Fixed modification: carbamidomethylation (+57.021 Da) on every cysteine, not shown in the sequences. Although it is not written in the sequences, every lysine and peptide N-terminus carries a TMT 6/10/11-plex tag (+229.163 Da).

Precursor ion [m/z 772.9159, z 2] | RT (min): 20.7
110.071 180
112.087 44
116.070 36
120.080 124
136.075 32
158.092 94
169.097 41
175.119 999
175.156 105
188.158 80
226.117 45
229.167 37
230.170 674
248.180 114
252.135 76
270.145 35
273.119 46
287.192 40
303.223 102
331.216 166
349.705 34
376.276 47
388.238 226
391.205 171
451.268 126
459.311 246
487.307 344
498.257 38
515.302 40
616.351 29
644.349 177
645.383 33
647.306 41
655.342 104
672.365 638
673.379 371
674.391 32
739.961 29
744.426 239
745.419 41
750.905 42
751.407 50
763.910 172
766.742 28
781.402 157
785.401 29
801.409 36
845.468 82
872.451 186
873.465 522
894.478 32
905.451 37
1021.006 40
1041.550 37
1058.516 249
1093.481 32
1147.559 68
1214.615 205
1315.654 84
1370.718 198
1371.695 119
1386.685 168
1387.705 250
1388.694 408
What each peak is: Imm-R-NH3 (112.09), y1-NH3 (158.09), internal-PA (169.10), y1 (175.12), cleaved tag (230.17), internal-PAT-H2O (252.14), internal-PAT (270.15), y2-NH3 (273.12), a1 (303.22), b1 (331.22), b2 (388.24), a3 (459.31), b3 (487.31), internal-PATLD (498.26), y6-NH3 (655.34), y6 (672.37), b4 (673.38), b5 (744.43), precursor-H2O++ (763.91), y7 (801.41), a6 (845.47), y8 (872.45), b6 (873.47), b8 (1041.55), y9 (1058.52), y11 (1214.62), b11 (1370.72)
First choice: TGVWAEPATLDR
Probability: 99%
Modifications: only the fixed ones; Error: -1.6 ppm; Intensity explained: 66%; Cleavages seen: 8 of 11; Stretches of unproven order: P7-A8, T9-D11

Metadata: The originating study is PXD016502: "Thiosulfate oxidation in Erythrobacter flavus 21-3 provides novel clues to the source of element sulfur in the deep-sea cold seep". Organism(s): Qipengyuania flava. Experimental condition: strain: 21-3; genome: CP032228; material: cells; genotype: wild type; medium: 2216E marine broth in artificial seawater. Digestion protease: trypsin. Recorded with HCD fragmentation (instrument: Q Exactive Plus).